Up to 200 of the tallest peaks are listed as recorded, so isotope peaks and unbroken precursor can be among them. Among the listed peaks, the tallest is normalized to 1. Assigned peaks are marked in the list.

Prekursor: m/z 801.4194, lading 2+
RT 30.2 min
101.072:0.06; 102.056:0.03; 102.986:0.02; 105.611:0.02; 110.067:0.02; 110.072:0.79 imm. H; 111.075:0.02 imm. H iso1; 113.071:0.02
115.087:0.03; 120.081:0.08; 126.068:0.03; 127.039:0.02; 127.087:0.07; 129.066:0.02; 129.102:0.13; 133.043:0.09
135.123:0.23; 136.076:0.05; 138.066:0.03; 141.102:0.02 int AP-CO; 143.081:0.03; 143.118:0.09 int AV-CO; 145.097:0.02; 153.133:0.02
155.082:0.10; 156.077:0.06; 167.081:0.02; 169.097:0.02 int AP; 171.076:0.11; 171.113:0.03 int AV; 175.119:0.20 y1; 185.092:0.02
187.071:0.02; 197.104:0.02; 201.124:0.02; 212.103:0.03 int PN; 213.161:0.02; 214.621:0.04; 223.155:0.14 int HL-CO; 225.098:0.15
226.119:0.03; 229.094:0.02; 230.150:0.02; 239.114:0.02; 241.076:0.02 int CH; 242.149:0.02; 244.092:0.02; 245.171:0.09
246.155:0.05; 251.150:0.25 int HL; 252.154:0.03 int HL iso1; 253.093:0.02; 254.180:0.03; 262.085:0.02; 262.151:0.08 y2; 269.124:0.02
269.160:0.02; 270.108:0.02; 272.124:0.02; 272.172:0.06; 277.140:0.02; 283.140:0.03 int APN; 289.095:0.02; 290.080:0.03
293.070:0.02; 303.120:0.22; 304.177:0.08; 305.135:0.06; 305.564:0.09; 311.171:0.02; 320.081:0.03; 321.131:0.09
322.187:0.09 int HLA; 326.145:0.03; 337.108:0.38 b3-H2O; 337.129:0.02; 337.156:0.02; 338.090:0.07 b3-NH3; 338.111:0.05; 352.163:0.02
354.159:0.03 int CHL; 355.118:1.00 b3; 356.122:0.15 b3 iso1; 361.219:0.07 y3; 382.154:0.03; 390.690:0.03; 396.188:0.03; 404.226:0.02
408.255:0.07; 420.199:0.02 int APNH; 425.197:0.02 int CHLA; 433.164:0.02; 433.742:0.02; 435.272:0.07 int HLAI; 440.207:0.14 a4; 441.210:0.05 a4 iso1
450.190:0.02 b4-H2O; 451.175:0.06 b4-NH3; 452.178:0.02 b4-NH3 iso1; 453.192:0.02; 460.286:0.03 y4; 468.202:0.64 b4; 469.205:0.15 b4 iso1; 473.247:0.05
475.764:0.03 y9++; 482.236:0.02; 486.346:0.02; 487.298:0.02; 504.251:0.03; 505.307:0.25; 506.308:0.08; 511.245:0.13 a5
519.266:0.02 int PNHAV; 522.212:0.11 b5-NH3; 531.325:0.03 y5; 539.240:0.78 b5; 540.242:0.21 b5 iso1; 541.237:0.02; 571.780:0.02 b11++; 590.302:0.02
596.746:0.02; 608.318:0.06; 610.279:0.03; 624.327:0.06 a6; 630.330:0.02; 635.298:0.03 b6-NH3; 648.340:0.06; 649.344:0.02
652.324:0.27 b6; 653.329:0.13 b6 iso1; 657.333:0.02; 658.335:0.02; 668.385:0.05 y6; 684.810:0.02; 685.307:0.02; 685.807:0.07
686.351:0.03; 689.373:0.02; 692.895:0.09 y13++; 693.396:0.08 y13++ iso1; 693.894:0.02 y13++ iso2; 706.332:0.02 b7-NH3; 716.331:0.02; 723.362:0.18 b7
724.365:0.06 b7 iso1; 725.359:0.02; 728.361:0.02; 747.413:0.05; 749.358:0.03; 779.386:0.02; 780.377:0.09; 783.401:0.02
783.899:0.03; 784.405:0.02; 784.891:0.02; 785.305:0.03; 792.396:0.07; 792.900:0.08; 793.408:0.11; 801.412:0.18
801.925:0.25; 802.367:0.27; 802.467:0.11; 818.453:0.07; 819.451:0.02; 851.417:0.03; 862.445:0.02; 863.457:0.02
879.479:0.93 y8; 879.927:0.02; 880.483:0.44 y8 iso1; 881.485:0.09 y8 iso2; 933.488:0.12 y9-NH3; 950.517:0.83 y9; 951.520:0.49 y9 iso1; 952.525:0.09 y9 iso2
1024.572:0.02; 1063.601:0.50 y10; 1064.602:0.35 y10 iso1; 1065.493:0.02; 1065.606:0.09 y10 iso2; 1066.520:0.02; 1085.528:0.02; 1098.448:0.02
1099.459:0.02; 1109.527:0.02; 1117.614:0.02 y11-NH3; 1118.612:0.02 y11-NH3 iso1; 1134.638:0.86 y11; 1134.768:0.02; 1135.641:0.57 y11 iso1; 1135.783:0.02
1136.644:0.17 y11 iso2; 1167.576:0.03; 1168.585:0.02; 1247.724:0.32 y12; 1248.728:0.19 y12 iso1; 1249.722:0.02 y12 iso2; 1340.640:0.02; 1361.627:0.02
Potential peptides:
- NCHLAIAPNHAVVSR, probability 0.99
PTMs: none
Chemical formula: C68H112N24O19S
Calculated monoisotopic mass: 1600.8256 Da
Error: -0.9 ppm
Explained intensity: 69%
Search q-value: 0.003
Measured neutral mass: 1600.824 Da

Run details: Sample organism: Mus musculus. Male mice were fed a heavy-lysine SILAC diet for 3-week pulses at different ages (weaning to 7 weeks, with or without a 3-week light chase; 12–15 weeks; 42–45 weeks). The study measured new protein incorporation into cartilage, bone, skin and plasma to follow proteome turnover during skeletal growth and ageing. Recorded for this sample: treatment: pulsed SILAC heavy lysine diet. Digestion of the proteins employed trypsin. Precursors were fragmented using HCD.